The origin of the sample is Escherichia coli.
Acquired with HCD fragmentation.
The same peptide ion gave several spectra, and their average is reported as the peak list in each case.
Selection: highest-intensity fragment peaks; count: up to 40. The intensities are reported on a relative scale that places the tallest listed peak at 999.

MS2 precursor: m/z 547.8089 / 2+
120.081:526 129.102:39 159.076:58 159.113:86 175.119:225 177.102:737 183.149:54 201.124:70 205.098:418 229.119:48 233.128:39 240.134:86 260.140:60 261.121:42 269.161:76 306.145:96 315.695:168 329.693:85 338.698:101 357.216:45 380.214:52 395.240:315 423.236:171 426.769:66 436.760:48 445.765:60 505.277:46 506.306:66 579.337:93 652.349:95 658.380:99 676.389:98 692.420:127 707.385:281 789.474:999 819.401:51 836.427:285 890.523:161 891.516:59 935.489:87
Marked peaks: y2 +HL (269.161), y4 +PG (423.236), y5 +R (579.337), y6 +L (692.420), y7 +P (789.474), y7^2+ (395.240), y8 +T (890.523), y8^2+ (445.765), b2 +GF (205.098), b3 +T (306.145), y8-H2O^2+ (436.760), a2 (177.102), internal-PLRPGH (658.380), imm(F) (120.081), y8 M+1 (891.516)
Rank 1: GFTPLRPGHL 99%
Molecular formula: C51H79N15O12
Calculated mass: 1093.6033 Da
Matched intensity: 63%
Order not shown by the fragments: G1-F2, P7-G8, H9-L10